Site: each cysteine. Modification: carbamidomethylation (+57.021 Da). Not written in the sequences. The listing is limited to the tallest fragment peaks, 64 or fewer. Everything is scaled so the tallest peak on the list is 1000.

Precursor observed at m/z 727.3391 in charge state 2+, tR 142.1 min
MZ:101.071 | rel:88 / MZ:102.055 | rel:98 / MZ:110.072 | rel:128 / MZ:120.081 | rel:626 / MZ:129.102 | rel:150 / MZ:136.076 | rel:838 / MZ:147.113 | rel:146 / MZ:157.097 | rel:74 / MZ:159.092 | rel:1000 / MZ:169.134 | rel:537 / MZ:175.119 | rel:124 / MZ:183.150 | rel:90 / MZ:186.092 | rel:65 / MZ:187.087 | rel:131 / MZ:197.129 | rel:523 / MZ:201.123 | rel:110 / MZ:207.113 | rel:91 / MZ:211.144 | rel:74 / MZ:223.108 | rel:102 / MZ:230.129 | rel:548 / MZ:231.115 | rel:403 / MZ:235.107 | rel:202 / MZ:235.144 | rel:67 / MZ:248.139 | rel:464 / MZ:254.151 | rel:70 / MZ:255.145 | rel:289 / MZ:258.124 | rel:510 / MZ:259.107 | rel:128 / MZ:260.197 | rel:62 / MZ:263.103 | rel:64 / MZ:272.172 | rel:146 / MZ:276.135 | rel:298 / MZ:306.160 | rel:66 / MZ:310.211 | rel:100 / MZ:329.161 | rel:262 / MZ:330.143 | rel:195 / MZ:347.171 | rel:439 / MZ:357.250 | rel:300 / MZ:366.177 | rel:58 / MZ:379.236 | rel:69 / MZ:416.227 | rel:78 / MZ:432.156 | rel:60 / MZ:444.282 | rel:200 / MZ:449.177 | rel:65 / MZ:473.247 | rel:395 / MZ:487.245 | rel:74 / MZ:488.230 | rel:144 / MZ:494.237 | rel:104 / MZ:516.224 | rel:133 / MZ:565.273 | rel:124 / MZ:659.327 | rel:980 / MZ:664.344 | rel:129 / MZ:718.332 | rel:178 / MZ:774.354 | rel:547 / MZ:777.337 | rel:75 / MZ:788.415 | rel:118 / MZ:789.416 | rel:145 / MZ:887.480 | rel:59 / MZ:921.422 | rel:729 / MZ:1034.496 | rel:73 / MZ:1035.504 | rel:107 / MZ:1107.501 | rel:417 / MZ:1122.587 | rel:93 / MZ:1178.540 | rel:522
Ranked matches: {"QFAWFDWGGSPR": "near certain, 99%"}
Chemical formula: C70H88N18O17
Calculated mass: 1452.6575 Da
Explained intensity: 58%
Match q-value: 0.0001
From protein: Putative phospholipase B-like 3 (Y54F10AM.8, Q9BL07)
Organism: Caenorhabditis elegans
Explained peaks: a1 = 101.071, immonium F = 120.081, immonium W = 159.092, y1 = 175.119, int FD-CO = 235.107, a2 = 248.139, y2-NH3 = 255.145, b2-H2O = 258.124, b2-NH3 = 259.107, int FD = 263.103, y2 = 272.172, b2 = 276.135, b3-H2O = 329.161, b3-NH3 = 330.143, b3 = 347.171, y4 = 416.227, y5 = 473.247, b4-NH3 = 516.224, y6 = 659.327, parent-H2O(2+) = 718.332, y7 = 774.354, b6-H2O = 777.337, y8 = 921.422, y9 = 1107.501, y10 = 1178.540
Likely co-fragmented peptide: IDHQAVTEASYVGVPVISFVNTESPLK, charge 4, m/z 725.88; its peaks: y1 = 147.113, y2 = 260.197, y3 = 357.250, b3 = 366.177, y4 = 444.282, b4 = 494.237, b5 = 565.273, b6 = 664.344, y7 = 788.415, y8 = 887.480

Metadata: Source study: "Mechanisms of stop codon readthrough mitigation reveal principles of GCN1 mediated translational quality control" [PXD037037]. The study's record names Caenorhabditis elegans and Homo sapiens. Cleavage enzyme: trypsin. Acquisition: HCD on Q Exactive HF.